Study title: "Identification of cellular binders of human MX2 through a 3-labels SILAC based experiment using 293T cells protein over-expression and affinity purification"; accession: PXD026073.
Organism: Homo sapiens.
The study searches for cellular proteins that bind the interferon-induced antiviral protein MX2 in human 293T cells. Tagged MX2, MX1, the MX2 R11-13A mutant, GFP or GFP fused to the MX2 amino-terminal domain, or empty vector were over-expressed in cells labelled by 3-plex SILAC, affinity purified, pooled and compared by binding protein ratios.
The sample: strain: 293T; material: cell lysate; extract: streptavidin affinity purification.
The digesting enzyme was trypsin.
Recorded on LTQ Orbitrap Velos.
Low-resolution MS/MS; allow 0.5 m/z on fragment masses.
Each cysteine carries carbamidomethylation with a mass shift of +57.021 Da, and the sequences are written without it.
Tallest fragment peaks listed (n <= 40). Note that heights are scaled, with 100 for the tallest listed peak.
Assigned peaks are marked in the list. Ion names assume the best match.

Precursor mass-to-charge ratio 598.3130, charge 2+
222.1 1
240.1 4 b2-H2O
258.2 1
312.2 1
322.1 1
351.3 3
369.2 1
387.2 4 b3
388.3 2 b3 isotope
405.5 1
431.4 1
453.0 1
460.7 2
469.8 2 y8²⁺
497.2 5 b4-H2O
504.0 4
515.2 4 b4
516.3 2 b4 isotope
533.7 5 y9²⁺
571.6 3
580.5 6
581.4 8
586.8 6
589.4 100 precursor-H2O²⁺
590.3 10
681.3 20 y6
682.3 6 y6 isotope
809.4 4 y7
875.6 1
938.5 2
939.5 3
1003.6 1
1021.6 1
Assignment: EKEKPNSAHR
Reliability: 99%
Other possibilities: none found
Theoretical neutral mass: 1194.6105 Da
Precursor mass error: +0.8 ppm
Source protein: Protein diaphanous homolog 1 (DIAPH1, O60610)
Protein positions: 60-69
Protein's organism: Homo sapiens
Neutral mass: 1194.611 Da
Stretches of unproven order: P5-R10